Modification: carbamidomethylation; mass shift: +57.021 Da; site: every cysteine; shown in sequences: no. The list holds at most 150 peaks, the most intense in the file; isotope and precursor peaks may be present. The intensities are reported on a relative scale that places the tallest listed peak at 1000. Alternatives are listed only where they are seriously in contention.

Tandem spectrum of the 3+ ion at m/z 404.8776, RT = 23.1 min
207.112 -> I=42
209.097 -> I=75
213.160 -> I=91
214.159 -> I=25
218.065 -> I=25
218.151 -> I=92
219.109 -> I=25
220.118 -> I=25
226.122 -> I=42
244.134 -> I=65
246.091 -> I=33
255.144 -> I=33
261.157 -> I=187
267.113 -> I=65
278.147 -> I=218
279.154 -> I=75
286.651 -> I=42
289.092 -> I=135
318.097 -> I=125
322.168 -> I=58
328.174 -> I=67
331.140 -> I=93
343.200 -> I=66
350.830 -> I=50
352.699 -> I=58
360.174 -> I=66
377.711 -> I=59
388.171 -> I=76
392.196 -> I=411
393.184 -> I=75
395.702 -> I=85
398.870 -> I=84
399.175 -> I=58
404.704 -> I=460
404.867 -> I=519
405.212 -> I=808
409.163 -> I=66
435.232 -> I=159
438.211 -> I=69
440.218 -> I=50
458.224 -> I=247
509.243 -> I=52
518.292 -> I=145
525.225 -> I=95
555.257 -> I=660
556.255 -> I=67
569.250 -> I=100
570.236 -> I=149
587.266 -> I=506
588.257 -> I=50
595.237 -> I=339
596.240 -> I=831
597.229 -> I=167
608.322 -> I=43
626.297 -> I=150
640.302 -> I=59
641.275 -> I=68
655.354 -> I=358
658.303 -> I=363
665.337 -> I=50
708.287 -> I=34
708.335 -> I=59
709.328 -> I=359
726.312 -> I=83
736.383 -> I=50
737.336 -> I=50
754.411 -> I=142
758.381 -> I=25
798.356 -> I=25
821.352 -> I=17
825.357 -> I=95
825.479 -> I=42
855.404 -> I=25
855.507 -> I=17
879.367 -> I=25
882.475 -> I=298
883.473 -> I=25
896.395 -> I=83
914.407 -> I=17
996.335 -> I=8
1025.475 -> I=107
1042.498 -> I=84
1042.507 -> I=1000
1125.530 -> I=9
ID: GLCGAVHSNVAK
Probability correct: 99%
Alternatives: none
Formula: C50H85N17O16S
Mass error: +2.4 ppm
Share of listed intensity explained: 23%
Bonds covered: 8 of 11
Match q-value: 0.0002
Order taken from the database: G1-L2, S8-N9, A11-K12
Assigned peaks:
  218.151 y2
  518.292 y5
  655.354 y6
  328.174 y6²⁺
  754.411 y7
  377.711 y7²⁺
  882.475 y9
  1042.507 y10
  331.140 b3
  388.171 b4
  896.395 b9
  1025.475 y10-NH3
  879.367 b9-NH3
  398.870 precursor-H2O³⁺
  438.211 VHSN internal
  883.473 y9 M+1

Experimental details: Species sampled: Oncorhynchus mykiss. The sample: material: posterior intestinal mucosa; treatment: Yersinia ruckeri biotype 1 (CSF007-82) bath exposure; time: 3 days post exposure; extract: FASP tryptic digest. The digesting enzyme was trypsin. Acquisition instrument: TripleTOF 5600.